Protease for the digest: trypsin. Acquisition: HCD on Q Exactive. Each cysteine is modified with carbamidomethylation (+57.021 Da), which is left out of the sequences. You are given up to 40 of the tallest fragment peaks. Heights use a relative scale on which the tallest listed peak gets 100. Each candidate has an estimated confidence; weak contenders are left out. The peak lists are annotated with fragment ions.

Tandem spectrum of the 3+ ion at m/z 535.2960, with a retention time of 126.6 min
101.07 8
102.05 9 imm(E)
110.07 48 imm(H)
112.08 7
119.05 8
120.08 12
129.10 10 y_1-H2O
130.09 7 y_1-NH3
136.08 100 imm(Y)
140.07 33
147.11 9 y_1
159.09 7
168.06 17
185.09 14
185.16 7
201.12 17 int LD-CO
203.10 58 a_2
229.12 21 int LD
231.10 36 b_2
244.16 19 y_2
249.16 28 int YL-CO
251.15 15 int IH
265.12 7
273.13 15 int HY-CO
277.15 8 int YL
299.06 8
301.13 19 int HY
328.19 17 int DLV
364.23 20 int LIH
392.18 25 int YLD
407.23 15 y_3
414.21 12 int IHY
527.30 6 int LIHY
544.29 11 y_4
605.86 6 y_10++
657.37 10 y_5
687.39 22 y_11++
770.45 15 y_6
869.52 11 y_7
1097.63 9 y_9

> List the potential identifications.
TEYLDLVLIHYPK, very high

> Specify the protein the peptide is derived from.
Bm4305 (Bm4305, A0A0H5S564), residues 110 to 122.

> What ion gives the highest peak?
m/z: 136.08 | Ion: imm(Y) | Description: the immonium ion of tyrosine

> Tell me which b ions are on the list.
b2.

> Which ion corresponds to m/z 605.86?
You are looking at y_10++ at m/z 605.86, which corresponds to the last 10 residues (LDLVLIHYPK), charge 2+.